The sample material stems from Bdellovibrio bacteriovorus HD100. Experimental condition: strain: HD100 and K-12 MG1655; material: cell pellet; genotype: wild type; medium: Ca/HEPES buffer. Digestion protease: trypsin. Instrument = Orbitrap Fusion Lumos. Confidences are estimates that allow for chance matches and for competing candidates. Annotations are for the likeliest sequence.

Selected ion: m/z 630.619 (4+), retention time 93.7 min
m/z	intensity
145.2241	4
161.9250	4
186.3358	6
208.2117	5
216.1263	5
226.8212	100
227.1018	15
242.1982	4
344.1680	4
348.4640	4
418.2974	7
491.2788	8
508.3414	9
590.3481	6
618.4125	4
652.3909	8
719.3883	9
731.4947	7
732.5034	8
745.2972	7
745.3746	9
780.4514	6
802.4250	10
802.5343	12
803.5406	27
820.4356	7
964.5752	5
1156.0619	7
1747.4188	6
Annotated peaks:
508.3414 y2
652.3909 y4
780.4514 y6
964.5752 y8
491.2788 b2
590.3481 b3
719.3883 b4
820.4356 b5
802.4250 b5-H2O
Top hit: (+304.21)-DAVETLEGPLLILAGAGSGK(+304.21), 90%
Modifications: a TMTpro tag on the N-terminus and a TMTpro tag on K20
Chemical formula: C100[13C]14H193N23[15N]4O35
Calculated mass: 2518.4503 Da
Cleavages seen: 8 of 19
Protein match: DNA 3'-5' helicase (pcrA, Q6MI36)
Protein positions: 17-36
Species: Bdellovibrio bacteriovorus
Precursor neutral mass: 2518.447 Da
Residues whose order the peaks leave open: D1-A2, L6-I12, L13-A14, G15-A16, G17-S18, G19-K20